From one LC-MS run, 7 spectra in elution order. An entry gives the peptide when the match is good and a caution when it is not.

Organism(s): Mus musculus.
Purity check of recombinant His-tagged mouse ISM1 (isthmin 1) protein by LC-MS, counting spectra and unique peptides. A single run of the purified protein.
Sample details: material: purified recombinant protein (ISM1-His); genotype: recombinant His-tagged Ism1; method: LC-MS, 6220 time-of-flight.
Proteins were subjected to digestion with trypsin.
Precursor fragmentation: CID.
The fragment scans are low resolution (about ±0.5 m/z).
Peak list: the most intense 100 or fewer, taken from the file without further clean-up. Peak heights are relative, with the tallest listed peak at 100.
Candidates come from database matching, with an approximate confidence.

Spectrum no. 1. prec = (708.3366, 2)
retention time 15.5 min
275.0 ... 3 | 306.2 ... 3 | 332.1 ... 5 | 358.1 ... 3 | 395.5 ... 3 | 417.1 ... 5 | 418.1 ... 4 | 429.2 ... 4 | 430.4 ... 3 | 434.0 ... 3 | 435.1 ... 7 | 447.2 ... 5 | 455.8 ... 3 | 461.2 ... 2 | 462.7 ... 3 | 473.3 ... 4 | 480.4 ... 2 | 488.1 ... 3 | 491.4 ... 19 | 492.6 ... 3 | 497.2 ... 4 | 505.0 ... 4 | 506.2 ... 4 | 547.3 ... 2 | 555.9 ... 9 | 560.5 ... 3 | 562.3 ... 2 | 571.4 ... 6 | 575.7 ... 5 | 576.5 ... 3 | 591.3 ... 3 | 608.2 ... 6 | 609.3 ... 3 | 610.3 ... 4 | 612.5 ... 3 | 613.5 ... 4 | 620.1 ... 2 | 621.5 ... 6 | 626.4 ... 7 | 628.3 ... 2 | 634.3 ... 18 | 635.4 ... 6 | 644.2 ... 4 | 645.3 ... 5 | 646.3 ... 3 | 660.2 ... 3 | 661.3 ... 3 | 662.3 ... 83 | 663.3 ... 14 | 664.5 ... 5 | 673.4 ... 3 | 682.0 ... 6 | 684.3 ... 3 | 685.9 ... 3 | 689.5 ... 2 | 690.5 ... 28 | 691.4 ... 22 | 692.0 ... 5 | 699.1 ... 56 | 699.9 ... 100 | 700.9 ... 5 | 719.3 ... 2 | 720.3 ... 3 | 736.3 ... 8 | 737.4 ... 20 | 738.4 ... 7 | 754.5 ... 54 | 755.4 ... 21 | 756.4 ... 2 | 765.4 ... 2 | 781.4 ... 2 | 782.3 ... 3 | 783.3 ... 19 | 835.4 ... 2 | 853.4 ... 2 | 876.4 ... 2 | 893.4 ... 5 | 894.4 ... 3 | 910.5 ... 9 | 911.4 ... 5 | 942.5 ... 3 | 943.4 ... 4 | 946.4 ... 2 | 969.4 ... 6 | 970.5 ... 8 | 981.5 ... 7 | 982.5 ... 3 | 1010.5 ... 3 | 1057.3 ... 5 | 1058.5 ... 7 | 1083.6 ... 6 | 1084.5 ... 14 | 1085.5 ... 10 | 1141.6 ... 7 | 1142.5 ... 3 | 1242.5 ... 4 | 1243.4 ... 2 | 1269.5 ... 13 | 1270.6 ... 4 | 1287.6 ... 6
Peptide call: [+27.9949]-YNEARPPNNGQK [0.85]
Observed mass: 1414.659 Da
Fragment matches:
662.3 → b5
699.1 → precursor-H2O++
754.5 → y7
755.4 → y7 13C
737.4 → y7-NH3
491.4 → y9++
634.3 → a5
663.3 → b5 13C
1084.5 → b9
1269.5 → b11
1085.5 → b9 13C
555.9 → y10++
910.5 → y8
970.5 → b8
435.1 → b3
981.5 → y9
738.4 → y7-NH3 13C
1141.6 → b10
332.1 → y3
417.1 → b3-H2O
645.3 → b5-NH3
911.4 → y8 13C
893.4 → y8-NH3
506.2 → b4
429.2 → y4-NH3
644.2 → b5-H2O
1270.6 → b11 13C
942.5 → a8
306.2 → b2
1142.5 → b10 13C
982.5 → y9 13C
894.4 → y8-NH3 13C

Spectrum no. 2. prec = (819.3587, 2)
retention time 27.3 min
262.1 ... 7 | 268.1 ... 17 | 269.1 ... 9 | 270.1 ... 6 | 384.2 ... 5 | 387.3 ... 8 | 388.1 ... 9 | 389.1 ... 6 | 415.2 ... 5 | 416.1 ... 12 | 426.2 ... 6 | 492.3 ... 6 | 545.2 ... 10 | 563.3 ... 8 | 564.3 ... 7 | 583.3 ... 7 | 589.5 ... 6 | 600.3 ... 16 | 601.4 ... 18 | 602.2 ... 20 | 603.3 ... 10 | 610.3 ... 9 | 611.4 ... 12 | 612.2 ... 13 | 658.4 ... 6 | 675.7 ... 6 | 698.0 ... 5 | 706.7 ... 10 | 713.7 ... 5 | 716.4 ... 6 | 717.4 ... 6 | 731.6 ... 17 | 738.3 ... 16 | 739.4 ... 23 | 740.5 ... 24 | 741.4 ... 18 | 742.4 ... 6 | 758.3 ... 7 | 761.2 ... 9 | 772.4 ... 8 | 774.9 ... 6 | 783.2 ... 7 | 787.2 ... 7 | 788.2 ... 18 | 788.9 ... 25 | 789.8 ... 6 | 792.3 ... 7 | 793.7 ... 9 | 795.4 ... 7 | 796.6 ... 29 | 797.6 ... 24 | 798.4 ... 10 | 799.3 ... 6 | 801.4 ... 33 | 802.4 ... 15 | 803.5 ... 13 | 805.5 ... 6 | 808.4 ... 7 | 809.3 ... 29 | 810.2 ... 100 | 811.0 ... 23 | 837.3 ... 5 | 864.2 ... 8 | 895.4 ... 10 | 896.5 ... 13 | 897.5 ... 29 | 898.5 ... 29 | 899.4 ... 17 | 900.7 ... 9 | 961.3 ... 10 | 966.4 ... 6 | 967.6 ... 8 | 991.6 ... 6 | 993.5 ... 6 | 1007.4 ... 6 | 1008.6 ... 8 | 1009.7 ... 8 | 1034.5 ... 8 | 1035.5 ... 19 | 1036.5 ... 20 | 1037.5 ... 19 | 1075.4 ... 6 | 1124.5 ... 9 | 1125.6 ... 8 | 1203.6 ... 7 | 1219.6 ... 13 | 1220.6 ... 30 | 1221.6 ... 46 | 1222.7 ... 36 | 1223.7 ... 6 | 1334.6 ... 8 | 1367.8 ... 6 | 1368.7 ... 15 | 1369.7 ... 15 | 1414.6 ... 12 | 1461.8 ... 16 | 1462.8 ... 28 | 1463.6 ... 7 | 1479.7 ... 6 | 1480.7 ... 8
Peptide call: C[+71.0371]QSQGTYGSYTSQR isolated at M+1 [0.40]
Observed mass: 1636.703 Da (M+1 peak)
Fragment matches:
810.2 → precursor-H2O++
1462.8 → y13 or b13
896.5 → b8
961.3 → y8
658.4 → b6-H2O
966.4 → b9-NH3

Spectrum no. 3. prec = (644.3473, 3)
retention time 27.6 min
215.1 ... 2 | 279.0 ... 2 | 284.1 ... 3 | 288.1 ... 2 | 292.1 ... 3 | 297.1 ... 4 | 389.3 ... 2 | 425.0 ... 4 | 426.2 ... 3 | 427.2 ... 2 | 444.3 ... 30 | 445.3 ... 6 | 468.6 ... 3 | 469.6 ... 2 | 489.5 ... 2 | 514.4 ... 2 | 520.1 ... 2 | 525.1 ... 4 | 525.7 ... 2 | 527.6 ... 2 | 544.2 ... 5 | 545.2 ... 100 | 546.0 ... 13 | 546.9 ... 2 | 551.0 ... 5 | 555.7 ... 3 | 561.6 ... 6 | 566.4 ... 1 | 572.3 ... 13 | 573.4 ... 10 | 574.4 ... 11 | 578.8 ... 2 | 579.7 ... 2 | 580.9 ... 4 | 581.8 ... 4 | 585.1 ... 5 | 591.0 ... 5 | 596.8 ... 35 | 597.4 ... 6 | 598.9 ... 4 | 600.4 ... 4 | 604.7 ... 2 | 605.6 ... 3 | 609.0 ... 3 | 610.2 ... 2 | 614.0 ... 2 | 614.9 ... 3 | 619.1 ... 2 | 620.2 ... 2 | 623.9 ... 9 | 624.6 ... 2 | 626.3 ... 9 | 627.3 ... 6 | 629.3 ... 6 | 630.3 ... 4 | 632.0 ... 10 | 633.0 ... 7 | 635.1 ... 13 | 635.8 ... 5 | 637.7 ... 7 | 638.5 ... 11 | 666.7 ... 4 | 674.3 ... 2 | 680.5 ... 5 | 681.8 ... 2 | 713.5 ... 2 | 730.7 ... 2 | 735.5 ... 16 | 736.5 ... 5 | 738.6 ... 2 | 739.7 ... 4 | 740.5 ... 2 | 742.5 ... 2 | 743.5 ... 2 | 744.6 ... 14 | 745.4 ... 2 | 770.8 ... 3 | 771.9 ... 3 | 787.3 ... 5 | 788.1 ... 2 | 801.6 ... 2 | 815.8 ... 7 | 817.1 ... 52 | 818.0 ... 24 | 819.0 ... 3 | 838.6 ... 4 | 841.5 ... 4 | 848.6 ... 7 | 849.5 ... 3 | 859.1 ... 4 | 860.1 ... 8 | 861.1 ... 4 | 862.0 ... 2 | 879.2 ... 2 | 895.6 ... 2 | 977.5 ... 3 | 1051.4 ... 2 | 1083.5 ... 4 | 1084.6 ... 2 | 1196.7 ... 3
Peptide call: [+27.9949]-DASGPKEKLEIYKPTAR [0.80]
Observed mass: 1930.020 Da
Fragment matches:
596.8 → y16+++
444.3 → y4
735.5 → y6
744.6 → b13++
572.3 → y5
638.5 → precursor-H2O+++
848.6 → y7
445.3 → y4 13C
736.5 → y6 13C
680.5 → b12++
1083.5 → b10
598.9 → b11++
859.1 → y15++
841.5 → b8
977.5 → y8
849.5 → y7 13C
1196.7 → b11
489.5 → y8++
879.2 → b16++
1084.6 → b10 13C

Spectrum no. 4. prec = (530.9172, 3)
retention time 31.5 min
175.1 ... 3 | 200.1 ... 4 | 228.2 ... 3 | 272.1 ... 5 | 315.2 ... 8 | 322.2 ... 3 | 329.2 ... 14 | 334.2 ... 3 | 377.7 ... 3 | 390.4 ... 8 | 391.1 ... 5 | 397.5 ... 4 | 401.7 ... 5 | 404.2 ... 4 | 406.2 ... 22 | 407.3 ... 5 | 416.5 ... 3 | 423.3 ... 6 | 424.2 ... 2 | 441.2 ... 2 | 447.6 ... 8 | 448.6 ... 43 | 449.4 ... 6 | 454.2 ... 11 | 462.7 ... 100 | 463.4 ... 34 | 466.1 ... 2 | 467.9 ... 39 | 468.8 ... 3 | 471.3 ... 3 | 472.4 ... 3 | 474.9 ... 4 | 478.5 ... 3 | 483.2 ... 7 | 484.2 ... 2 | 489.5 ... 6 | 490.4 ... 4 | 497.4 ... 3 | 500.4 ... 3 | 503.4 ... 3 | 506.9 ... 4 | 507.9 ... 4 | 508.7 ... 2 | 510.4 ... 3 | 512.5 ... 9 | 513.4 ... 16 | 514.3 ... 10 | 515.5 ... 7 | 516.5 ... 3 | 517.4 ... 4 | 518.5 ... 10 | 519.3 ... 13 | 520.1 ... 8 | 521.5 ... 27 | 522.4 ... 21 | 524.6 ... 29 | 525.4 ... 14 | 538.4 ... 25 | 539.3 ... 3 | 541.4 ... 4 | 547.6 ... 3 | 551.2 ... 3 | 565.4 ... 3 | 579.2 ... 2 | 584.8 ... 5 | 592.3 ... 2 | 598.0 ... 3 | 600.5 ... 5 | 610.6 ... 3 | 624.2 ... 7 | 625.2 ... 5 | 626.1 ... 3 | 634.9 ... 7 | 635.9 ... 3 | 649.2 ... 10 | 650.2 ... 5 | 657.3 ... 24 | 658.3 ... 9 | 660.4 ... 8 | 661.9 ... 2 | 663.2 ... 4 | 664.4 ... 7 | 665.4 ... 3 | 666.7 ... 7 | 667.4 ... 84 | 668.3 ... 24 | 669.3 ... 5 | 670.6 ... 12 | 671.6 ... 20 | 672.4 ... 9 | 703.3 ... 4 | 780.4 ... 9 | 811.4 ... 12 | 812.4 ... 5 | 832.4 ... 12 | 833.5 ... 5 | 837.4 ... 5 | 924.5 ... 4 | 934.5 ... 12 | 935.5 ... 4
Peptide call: DRPNC[+71.0371]PGIEDTFR [0.90]
Observed mass: 1589.730 Da
Fragment matches:
462.7 → b8++
667.4 → y5
467.9 → y8++
538.4 → y4
657.3 → b5
668.3 → y5 13C
406.2 → b7++ or y3-NH3
329.2 → b5++
934.5 → y8
811.4 → b7
518.5 → b9-H2O++
780.4 → y6
658.3 → b5 13C
423.3 → y3
837.4 → y7
812.4 → b7 13C
272.1 → b2
935.5 → y8 13C
924.5 → b8
539.3 → y4 13C
322.2 → y2
175.1 → y1
424.2 → y3 13C

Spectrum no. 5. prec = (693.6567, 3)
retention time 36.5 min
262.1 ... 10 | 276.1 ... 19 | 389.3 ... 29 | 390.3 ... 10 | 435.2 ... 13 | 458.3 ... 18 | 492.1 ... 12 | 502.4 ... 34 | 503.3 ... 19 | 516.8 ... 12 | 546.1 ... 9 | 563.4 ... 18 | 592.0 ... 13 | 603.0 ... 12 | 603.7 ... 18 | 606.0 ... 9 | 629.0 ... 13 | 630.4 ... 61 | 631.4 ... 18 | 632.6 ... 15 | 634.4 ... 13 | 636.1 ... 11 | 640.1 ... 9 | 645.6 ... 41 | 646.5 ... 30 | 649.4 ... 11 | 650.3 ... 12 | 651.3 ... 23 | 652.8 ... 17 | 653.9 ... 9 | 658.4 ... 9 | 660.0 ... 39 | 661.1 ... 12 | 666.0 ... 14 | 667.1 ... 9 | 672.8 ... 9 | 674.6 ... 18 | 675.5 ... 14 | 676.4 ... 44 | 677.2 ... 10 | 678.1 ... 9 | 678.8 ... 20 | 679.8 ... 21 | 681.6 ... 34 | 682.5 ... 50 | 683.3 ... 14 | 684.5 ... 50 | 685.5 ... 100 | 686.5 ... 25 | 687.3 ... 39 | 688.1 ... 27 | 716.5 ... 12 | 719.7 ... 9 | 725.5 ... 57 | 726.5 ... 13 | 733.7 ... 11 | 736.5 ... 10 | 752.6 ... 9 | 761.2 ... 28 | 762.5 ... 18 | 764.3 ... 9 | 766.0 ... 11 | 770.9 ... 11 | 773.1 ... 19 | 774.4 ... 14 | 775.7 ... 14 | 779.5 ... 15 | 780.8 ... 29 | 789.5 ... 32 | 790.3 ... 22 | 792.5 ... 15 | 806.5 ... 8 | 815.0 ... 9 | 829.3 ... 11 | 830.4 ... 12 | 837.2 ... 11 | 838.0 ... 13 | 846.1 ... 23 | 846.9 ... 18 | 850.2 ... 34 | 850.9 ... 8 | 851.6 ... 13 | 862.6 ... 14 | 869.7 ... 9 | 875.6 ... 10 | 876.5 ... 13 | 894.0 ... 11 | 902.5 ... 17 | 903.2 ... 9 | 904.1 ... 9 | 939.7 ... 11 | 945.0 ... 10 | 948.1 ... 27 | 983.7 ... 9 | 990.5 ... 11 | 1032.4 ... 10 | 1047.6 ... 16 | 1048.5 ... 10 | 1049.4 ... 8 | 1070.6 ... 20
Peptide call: LAAQHC[+71.0371]C[+71.0371]YGDNMQLITR [0.90]
Observed mass: 2077.948 Da
Fragment matches:
630.4 → y5
725.5 → b12++
660.0 → b11++
502.4 → y4
789.5 → b13++
389.3 → y3
948.1 → y15++
846.1 → b14++
276.1 → y2
631.4 → y5 13C
902.5 → b15++
1047.6 → y9
516.8 → b8++
990.5 → y8
390.3 → y3 13C
875.6 → y7
1048.5 → y9 13C
1032.4 → b8
606.0 → y10++
983.7 → y16++

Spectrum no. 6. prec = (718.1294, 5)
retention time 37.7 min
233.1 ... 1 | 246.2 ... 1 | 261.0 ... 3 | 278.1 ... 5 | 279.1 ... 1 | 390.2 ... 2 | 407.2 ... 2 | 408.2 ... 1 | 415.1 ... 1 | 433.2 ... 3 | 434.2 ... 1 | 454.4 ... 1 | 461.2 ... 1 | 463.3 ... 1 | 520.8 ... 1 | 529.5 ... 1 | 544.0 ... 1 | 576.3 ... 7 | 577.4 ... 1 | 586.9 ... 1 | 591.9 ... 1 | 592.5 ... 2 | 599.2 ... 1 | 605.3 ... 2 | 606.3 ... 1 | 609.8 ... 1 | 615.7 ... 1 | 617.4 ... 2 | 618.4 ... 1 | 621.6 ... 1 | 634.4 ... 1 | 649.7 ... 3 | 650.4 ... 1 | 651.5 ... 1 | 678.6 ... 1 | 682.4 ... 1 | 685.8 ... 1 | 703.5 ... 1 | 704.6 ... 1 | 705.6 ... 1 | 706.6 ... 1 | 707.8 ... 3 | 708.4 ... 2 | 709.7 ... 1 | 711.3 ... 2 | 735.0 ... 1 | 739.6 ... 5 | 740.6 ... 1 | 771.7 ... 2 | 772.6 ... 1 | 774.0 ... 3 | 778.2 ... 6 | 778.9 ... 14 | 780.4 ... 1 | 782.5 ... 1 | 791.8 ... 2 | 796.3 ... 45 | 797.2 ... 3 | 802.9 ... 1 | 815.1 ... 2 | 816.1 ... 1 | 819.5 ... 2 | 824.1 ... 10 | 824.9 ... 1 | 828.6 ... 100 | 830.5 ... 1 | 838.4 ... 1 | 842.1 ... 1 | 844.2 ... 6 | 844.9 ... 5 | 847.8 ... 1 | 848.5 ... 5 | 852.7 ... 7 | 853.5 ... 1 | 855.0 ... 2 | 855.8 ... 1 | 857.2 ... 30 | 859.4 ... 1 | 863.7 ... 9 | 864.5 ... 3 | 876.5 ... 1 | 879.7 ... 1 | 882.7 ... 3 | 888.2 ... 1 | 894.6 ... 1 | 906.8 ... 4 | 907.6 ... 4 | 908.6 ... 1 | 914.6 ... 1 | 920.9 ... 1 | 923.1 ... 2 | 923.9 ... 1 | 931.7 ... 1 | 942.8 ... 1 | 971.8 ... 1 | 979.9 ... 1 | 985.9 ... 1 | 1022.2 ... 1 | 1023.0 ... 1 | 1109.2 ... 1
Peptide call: YNEARPPNN[+0.9840]GQKC[+71.0371]TESPSDEDYIKQFQEAR [0.60]; or YNEARPPN[+0.9840]NGQKC[+71.0371]TESPSDEDYIKQFQEAR [0.10]
Too few site-determining ions to place the modification firmly.
Observed mass: 3585.611 Da
Fragment matches, taking the likeliest candidate:
828.6 → b7
857.2 → b22+++
778.9 → y6
863.7 → y14++
278.1 → b2
906.8 → y7
882.7 → y22+++
649.7 → y10++
407.2 → b3
408.2 → b3 13C

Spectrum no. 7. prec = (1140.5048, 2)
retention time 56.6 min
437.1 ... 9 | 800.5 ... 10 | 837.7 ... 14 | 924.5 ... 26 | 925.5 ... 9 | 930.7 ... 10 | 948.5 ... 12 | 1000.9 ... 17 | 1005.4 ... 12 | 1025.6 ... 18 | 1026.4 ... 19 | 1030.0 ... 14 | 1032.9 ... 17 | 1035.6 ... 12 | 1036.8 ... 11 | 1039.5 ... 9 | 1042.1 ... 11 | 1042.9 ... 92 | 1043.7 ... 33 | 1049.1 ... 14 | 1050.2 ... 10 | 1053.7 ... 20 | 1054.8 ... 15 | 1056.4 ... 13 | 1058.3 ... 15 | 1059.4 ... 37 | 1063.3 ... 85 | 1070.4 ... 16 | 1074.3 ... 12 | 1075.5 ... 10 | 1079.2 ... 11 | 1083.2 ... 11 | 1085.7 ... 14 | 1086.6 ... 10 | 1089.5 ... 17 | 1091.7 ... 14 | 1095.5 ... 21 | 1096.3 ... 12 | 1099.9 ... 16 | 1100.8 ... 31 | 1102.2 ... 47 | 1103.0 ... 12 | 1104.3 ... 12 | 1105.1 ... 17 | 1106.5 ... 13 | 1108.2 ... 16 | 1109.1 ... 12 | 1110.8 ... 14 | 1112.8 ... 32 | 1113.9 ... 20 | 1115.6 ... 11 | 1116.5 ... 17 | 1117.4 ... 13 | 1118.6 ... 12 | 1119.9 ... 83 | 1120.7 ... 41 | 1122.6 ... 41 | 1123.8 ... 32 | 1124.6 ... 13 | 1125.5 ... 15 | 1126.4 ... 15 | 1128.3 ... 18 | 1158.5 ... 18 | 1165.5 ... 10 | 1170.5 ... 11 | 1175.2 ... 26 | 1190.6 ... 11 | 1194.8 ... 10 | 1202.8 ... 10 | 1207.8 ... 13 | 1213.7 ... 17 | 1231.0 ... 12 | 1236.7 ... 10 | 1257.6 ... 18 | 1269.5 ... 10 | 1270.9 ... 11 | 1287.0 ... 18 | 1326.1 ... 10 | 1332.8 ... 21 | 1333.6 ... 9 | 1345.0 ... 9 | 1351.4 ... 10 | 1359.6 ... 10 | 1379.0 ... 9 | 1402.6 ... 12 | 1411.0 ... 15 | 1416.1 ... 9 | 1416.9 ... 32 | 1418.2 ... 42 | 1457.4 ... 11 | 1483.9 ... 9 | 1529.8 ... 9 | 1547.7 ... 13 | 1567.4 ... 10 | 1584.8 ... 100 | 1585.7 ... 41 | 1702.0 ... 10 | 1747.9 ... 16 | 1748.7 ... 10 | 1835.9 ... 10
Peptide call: C[+71.0371]PC[+71.0371]SYPTEVAYSTADIFDR [0.55]
Observed mass: 2278.995 Da
Fragment matches:
1584.8 → y14
1585.7 → y14 13C
1122.6 → b9
924.5 → y8
1053.7 → y18++
1257.6 → y11
1158.5 → y10
1747.9 → y15
1005.4 → b8-H2O
1748.7 → y15 13C
925.5 → y8 13C
437.1 → y3